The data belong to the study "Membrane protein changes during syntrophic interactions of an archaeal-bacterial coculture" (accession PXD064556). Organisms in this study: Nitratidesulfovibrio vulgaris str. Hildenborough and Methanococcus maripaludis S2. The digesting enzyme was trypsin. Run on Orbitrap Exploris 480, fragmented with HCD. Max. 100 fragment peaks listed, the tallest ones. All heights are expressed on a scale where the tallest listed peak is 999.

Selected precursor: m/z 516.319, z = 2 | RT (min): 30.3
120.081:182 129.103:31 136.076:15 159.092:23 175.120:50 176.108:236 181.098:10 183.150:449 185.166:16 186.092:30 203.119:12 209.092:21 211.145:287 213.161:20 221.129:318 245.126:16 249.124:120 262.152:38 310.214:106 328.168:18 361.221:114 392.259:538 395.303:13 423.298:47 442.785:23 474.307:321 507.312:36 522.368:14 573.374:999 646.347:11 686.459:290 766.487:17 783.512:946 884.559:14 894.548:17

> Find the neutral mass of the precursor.
The m/z less the proton mass (1.00728), all multiplied by 2, is 1030.623 Da.

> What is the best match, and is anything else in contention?
FTPIVLVSR (0.99)

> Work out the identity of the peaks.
[(175.12, "y1"), (262.15, "y2"), (361.22, "y3"), (474.31, "y4"), (573.37, "y5"), (686.46, "y6"), (783.51, "y7"), (392.26, "y7++"), (884.56, "y8"), (442.79, "y8++"), (249.12, "b2"), (245.13, "y2-NH3"), (766.49, "y7-NH3"), (328.17, "b3-H2O"), (221.13, "a2"), (507.31, "prec-H2O++"), (183.15, "internal PI-CO"), (185.17, "internal IV-CO"), (211.15, "internal PI"), (213.16, "internal IV"), (310.21, "internal PIV"), (423.30, "internal PIVL"), (522.37, "internal PIVLV"), (120.08, "imm F")]

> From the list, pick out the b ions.
b2.